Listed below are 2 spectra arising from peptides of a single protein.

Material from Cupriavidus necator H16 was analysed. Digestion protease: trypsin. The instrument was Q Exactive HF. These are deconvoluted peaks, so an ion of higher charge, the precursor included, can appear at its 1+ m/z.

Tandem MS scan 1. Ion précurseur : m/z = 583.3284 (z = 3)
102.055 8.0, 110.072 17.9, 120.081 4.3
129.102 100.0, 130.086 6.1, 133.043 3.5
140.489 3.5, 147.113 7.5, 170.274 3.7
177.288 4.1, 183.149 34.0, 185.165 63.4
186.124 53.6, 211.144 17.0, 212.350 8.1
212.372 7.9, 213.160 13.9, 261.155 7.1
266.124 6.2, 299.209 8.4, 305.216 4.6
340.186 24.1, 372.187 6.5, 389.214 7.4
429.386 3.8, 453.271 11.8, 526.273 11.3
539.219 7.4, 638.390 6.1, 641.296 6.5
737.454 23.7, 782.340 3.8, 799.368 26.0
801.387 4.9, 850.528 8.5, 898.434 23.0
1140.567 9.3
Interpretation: VLGKPIEIVSADHQNK
Confidence in the match: 99%
Peak labels: y1 +K = 147.11, y2 +N = 261.16, y3 +Q = 389.21, y4 +H = 526.27, y5 +D = 641.30, y7 +SA = 799.37, y8 +V = 898.43, y10 +EI = 1140.57, b2 +VL = 213.16, b7 = 737.45, y1-H2O = 129.10, y1-NH3 = 130.09, y3-NH3 = 372.19, y7-NH3 = 782.34, a2 = 185.17, int(PI-CO) = 183.15, int(GK) = 186.12, int(PI) = 211.14, int(HQ) = 266.12, int(LGK) = 299.21, int(PIE) = 340.19, int(PIEI) = 453.27, imm E = 102.06, imm H = 110.07

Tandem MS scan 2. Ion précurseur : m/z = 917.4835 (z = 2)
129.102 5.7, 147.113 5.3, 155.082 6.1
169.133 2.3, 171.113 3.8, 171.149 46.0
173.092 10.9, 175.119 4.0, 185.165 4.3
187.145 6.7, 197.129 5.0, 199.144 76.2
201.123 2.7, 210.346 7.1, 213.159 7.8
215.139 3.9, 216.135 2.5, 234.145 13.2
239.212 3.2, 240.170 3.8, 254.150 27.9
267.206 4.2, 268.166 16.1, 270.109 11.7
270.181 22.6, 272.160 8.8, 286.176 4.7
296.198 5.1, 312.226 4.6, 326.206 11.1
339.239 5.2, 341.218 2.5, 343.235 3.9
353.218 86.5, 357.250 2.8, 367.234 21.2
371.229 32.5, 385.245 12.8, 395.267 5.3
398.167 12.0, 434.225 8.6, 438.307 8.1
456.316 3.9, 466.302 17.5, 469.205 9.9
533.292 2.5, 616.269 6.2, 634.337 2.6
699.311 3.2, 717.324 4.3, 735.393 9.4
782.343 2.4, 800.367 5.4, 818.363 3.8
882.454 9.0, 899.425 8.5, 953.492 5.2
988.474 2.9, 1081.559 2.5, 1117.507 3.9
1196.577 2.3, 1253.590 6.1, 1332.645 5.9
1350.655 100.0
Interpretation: VVATIPGDQAFTTVAESK
Confidence in the match: 99%
Peak labels: y1 +K = 147.11, y2 +S = 234.15, y4 +AE = 434.23, y5 +V = 533.29, y6 +T = 634.34, y7 +T = 735.39, y8 +F = 882.45, y9 +A = 953.49, y10 +Q = 1081.56, y11 +D = 1196.58, y12 +G = 1253.59, y13 +P = 1350.66, b2 +VV = 199.14, b3 +A = 270.18, b4 +T = 371.23, y1-H2O = 129.10, y2-H2O = 216.14, y13-H2O = 1332.65, b4-H2O = 353.22, b5-H2O = 466.30, a2 = 171.15, a4 = 343.24, int(PG) = 155.08, int(VA) = 171.11, int(AT) = 173.09, int(TI-CO) = 187.15, int(TI-H2O) = 197.13, int(TV) = 201.12, int(TI) = 215.14, int(VAT-H2O) = 254.15, int(IPG) = 268.17, int(PGD) = 270.11, int(VAT) = 272.16, int(ATI) = 286.18, int(VATI) = 385.25, int(PGDQ) = 398.17, int(PGDQA) = 469.21, int(PGDQAF) = 616.27

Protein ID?
ABC transporter substrate-binding protein (H16_A3660, Q0K5K4).

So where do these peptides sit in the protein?
VLGKPIEIVSADHQNK (66-81), VVATIPGDQAFTTVAESK (379-396).

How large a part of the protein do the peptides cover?
The peptides include 34 of the 402 residues of the protein (8%).